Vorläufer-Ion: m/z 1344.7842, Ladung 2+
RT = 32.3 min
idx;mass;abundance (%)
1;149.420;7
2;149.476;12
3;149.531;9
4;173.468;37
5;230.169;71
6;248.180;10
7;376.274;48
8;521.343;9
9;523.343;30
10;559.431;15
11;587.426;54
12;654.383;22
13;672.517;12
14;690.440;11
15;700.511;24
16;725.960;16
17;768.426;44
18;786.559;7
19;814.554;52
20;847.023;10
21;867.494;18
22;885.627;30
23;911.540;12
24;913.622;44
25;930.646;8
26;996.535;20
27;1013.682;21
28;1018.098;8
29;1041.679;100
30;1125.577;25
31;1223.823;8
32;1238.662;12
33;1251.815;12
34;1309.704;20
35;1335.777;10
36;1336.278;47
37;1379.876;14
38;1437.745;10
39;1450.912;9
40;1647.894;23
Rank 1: (+229.16)-K(+229.16)LNVQPIQAIEEVNMFK(+229.16)
Match confidence: 0.99
PTMs: a TMT 6/10/11-plex tag on the N-terminus, a TMT 6/10/11-plex tag on K1 and a TMT 6/10/11-plex tag on K17
Elemental formula: C114[13C]12H209N26[15N]3O32S
Error: -4.3 ppm
Explained intensity: 90%
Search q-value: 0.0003
From protein: Nascent polypeptide-associated complex subunit beta (CTHT_0014390, G0S1Q0)
Location: 85-101
Interpreted peaks: 1041.68 is b5; 230.17 is tag ion; 587.43 is b1; 814.55 is b3; 376.27 is y1; 1336.28 is precursor-NH3++; 913.62 is b4; 768.43 is y4; 523.34 is y2; 885.63 is a4; 1125.58 is y7; 700.51 is b2; 1647.89 is y12; 654.38 is y3; 1013.68 is a5; 1309.70 is y9; 996.54 is y6; 867.49 is y5; 725.96 is b9++; 559.43 is a1; 1379.88 is b8; 1238.66 is y8; 1251.82 is b7; 672.52 is a2; 911.54 is b12++; 690.44 is b8++; 1437.75 is y10; 1335.78 is precursor-H2O++; 847.02 is b11++; 1450.91 is b9; 1223.82 is a7; 1018.10 is b14++; 786.56 is a3

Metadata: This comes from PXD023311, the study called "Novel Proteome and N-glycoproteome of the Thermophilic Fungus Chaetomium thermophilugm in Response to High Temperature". Material from Thermochaetoides thermophila was analysed. Conditions of this sample: strain: CGMCC 3.17990; material: mycelium; medium: CCM medium; time: 3 days growth; temperature: 30, 50 and 55 °C mixed in one TMT set; fraction: 17. The proteins were cleaved with trypsin. For these measurements the instrument was Q Exactive Plus and fragmentation was done by HCD.